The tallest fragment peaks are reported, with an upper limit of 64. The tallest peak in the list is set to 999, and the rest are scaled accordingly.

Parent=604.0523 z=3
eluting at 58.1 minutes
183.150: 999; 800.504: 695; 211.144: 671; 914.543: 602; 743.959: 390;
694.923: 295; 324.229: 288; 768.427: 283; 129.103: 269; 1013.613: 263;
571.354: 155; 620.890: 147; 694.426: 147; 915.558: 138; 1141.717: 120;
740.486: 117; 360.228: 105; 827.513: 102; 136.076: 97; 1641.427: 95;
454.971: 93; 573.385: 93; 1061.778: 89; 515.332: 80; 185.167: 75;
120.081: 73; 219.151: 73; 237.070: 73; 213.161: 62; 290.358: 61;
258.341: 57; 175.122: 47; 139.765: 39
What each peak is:
mz,ion
175.12,y1+ +R
515.33,y4+ +VLQ
740.49,y6+ +PK
827.51,y7+ +S
914.54,y8+ +S
1013.61,y9+ +V
1141.72,y10+ +K
571.35,y10++
620.89,y11++ +V
694.43,y12++ +F
743.96,y13++ +V
800.50,y14++ +I
211.14,b2+ +PI
324.23,b3+ +I
183.15,a2+
185.17,internal IV-CO
213.16,internal IV
360.23,internal IVF
120.08,imm(F)
First choice: PIIVFVKVSSPKVLQR
ID confidence: 99%
Competing matches: none in contention
Modified residues: none
Explained intensity: 75%
Taxon: Homo sapiens
Order not shown by the fragments: P1-I2, P11-K12, V13-Q15

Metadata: The origin of the sample is Homo sapiens. Fragmentation used: HCD.